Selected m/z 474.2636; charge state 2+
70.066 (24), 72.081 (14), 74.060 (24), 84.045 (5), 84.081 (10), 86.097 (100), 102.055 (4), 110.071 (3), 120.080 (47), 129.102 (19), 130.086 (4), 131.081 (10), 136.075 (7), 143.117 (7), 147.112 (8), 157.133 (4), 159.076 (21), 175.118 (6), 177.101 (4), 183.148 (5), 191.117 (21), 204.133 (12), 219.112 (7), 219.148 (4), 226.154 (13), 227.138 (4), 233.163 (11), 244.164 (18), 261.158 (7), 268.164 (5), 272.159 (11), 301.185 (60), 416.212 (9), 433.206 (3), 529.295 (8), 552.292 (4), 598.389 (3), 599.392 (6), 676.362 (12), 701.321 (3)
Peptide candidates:
#1 TGLFLD(+57.02)PK, probability 75%
Observed mass: 946.513 Da
Explained peaks: y1 (147.112), y2 (244.164), y3 (416.212), y4 (529.295), y5 (676.362), b2 (159.076), b3 (272.159), y1-H2O (129.102), y1-NH3 (130.086), y2-H2O (226.154), y2-NH3 (227.138), a1 (74.060), a2 (131.081), int. LF-CO (233.163), int. LF (261.158), int. FLD(+57.02) (433.206), P immonium (70.066), K-NH3 immonium (84.081), L/I immonium (86.097), F immonium (120.080)

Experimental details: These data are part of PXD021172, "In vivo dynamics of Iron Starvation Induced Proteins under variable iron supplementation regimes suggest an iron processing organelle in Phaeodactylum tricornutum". The specimen is from Phaeodactylum tricornutum. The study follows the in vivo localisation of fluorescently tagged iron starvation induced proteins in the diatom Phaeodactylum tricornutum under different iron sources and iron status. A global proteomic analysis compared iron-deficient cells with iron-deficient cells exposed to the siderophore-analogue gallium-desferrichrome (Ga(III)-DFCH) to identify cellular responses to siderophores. Sample details: material: cells. The protein sample was treated with trypsin for digestion. Recorded on Q Exactive Plus.